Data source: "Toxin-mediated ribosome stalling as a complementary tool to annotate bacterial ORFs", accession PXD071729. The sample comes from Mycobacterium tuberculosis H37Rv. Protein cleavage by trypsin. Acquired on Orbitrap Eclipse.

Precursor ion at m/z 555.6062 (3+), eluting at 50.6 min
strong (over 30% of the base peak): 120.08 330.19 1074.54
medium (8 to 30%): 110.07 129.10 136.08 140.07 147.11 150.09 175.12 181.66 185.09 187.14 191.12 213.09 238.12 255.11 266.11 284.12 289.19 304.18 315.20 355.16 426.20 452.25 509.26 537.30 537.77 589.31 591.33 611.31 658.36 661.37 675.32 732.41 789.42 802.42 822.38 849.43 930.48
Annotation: y1 at 147.11 | y3 at 289.19 | y4 at 452.25 | y5 at 589.31 | y7 at 802.42 | y9 at 930.48 | y10++ at 509.26 | y11 at 1074.54 | y11++ at 537.77 | y12++ at 611.31 | y1-H2O at 129.10 | b2-H2O at 213.09 | b3-H2O at 284.12 | b4-H2O at 355.16 | b5-H2O at 426.20 | immonium H at 110.07 | immonium F at 120.08 | immonium Y at 136.08
Leading candidate: ETAAAFGSGANVHYAAK
Probability: 99%
PTMs: none; Theoretical neutral mass: 1663.7954 Da; Precursor error: +0.8 ppm; Bonds covered: 9 of 16; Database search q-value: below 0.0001; Organism: Mycobacterium tuberculosis; Observed mass: 1663.797 Da; Residues whose order the peaks leave open: E1-A5, G9-A10, N11-V12